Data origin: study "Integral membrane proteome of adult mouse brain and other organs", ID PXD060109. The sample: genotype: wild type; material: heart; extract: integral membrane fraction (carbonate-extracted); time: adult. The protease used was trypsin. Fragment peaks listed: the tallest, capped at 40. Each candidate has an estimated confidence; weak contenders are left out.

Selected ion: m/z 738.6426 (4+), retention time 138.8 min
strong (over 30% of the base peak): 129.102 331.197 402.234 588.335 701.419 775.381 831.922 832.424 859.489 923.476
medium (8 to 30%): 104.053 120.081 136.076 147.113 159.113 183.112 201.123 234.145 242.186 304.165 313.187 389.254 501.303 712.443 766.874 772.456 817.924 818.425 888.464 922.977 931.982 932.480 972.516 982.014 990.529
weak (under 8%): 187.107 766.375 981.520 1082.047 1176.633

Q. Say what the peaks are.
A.
| m/z | ion |
|---|---|
| 147.113 | y1 |
| 234.145 | y2 |
| 331.197 | y3 |
| 402.234 | y4 |
| 501.303 | y5 |
| 588.335 | y6 |
| 701.419 | y7 |
| 772.456 | y8 |
| 859.489 | y9 |
| 990.529 | y10 |
| 1176.633 | y12 |
| 242.186 | b2 |
| 389.254 | b3 |
| 775.381 | b13^2 |
| 831.922 | b14^2 |
| 888.464 | b15^2 |
| 931.982 | b16^2 |
| 981.520 | b17^2 |
| 129.102 | y1-H2O |
| 313.187 | y3-H2O |
| 972.516 | y10-H2O |
| 766.375 | b13-H2O^2 |
| 766.874 | b13-NH3^2 |
| 922.977 | b16-H2O^2 |
| 923.476 | b16-NH3^2 |
| 1082.047 | b19-NH3^2 |
| 159.113 | int(SV-CO) |
| 183.112 | int(IS-H2O) |
| 187.107 | int(SV) |
| 201.123 | int(IS) |
| 104.053 | immonium M |
| 120.081 | immonium F |
| 832.424 | b14^2 M+1 |
| 932.480 | b16^2 M+1 |
| 982.014 | b17^2 M+1 |

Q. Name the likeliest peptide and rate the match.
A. {"IKFPNFRDSWNSGIISVMSALSVAPSK": "99%"}

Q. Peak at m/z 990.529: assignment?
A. The peak at m/z 990.529 is assigned to y10, which represents the last 10 residues (MSALSVAPSK), charge 1+.